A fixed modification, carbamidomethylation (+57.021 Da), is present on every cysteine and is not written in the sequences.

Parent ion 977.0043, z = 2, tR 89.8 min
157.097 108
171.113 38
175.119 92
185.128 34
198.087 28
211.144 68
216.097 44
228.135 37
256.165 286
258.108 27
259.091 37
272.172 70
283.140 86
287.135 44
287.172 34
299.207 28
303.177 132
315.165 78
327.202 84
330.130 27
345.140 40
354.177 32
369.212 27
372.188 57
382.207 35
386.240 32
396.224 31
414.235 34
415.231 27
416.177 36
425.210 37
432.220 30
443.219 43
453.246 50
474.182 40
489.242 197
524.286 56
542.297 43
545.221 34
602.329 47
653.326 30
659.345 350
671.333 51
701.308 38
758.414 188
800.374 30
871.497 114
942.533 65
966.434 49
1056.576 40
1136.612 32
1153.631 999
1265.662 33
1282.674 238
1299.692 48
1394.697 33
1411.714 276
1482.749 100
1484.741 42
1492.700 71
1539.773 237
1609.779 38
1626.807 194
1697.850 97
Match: GVVASGAEEPNALVGLGEGAR (99%)
Modifications: none
Formula: C82H137N25O30
Cleavages seen: 18 of 20
Protein match: Sarcosine oxidase, alpha subunit family (SPO2345, Q5LQY7)
Neutral mass: 1951.994 Da
Residues whose order the peaks leave open: G1-V2, G19-A20
Peak assignments:
- b(2), 157.10
- internal VA, 171.11
- y(1), 175.12
- internal AL, 185.13
- internal ASG-H2O, 198.09
- internal ASG, 216.10
- internal GLG, 228.14
- b(3), 256.17
- internal GAE, 258.11
- internal EE, 259.09
- internal PNA, 283.14
- internal ASGA, 287.14
- a(4), 299.21
- y(3), 303.18
- internal VASG, 315.17
- b(4), 327.20
- internal AEE, 330.13
- internal SGAE, 345.14
- a(5), 386.24
- b(5)-H2O, 396.22
- b(5), 414.24
- y(4), 432.22
- b(6)-H2O, 453.25
- y(5), 489.24
- b(7)-H2O, 524.29
- b(7), 542.30
- y(6), 602.33
- b(8)-H2O, 653.33
- y(7), 659.35
- b(8), 671.33
- y(8), 758.41
- b(9), 800.37
- y(9), 871.50
- y(10), 942.53
- y(11), 1056.58
- y(12)-NH3, 1136.61
- y(12), 1153.63
- y(13), 1282.67
- y(14)-NH3, 1394.70
- y(14), 1411.71
- y(15), 1482.75
- y(16), 1539.77
- y(17)-NH3, 1609.78
- y(17), 1626.81
- y(18), 1697.85

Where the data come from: Species in the dataset: Alteromonas macleodii and Ruegeria pomeroyi DSS-3. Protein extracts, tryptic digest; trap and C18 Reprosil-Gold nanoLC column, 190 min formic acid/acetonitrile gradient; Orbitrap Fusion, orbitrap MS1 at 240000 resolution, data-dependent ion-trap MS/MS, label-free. The sample: strain: DSS-3; material: cells; medium: acetate. The protease used was trypsin. Spectra from Orbitrap Fusion.